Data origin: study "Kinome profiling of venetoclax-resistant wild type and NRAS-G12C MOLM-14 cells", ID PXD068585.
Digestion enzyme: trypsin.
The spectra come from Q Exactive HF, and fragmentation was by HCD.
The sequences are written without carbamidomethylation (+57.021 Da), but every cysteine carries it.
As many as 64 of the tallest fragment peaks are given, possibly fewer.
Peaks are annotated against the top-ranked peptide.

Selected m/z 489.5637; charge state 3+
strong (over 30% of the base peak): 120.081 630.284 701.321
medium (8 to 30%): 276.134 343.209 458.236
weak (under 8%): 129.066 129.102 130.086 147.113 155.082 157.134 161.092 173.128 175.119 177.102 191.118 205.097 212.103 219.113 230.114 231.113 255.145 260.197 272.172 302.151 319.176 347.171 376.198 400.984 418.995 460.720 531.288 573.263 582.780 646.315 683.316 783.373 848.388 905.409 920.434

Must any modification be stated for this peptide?
No, there is none to report.

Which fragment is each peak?
y(1) +R 175.119; y(4) +QLD 531.288; y(5) +D 646.315; y(6) +H 783.373; y(7) +H 920.434; y(7)^2 460.720; y(9)^2 +PF 582.780; y(11)^2 +SN 683.316; a(2) 161.092; imm(F) 120.081

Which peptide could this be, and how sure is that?
TSNPFHHDQLDR (confidence 99%)

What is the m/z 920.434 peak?
m/z: 920.434 | Ion: y(7) | Description: the last 7 residues (HHDQLDR), charge 1+